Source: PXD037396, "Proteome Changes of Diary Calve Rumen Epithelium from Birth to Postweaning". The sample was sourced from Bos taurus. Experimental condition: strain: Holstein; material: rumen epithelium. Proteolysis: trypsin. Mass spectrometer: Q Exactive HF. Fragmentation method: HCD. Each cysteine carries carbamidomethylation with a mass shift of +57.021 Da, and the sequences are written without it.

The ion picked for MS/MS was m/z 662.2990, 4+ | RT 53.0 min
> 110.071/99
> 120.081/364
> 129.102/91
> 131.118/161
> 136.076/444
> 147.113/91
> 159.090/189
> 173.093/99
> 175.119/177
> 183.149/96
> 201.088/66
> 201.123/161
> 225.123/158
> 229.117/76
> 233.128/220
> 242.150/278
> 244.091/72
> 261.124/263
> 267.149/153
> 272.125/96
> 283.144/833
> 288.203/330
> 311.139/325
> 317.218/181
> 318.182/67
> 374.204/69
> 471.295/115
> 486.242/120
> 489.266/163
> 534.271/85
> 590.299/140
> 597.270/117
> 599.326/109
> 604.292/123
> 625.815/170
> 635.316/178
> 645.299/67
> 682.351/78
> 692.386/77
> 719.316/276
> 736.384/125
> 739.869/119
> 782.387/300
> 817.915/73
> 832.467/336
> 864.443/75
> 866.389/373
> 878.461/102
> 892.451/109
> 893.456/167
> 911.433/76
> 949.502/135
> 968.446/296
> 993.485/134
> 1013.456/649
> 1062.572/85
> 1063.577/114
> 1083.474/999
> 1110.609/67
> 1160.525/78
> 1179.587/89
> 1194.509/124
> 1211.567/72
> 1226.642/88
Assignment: AEM[+15.9949]DMMTWGVDLASVEQHISSHR
Estimated confidence: long shot
Competing matches: AEMDMM[+15.9949]TWGVDLASVEQHISSHR (long shot); AEMDM[+15.9949]MTWGVDLASVEQHISSHR (long shot)
The site of the modification is ambiguous.
Protein match: Desmoplakin (DSP, E1BKT9)
Taxon: Bos taurus
Precursor neutral mass: 2645.167 Da
Peak annotations (best match):
| m/z | ion |
|---|---|
| 110.071 | imm H |
| 159.090 | imm W |
| 173.093 | a2 |
| 175.119 | y1 |
| 201.088 | b2 |
| 486.242 | y4 |
| 590.299 | y10(2+) |
| 599.326 | y5 |
| 625.815 | y11(2+) |
| 682.351 | y12(2+) |
| 736.384 | y6 |
| 739.869 | y13(2+) |
| 817.915 | y15(2+) |
| 864.443 | y7 |
| 993.485 | y8 |
| 1179.587 | y10 |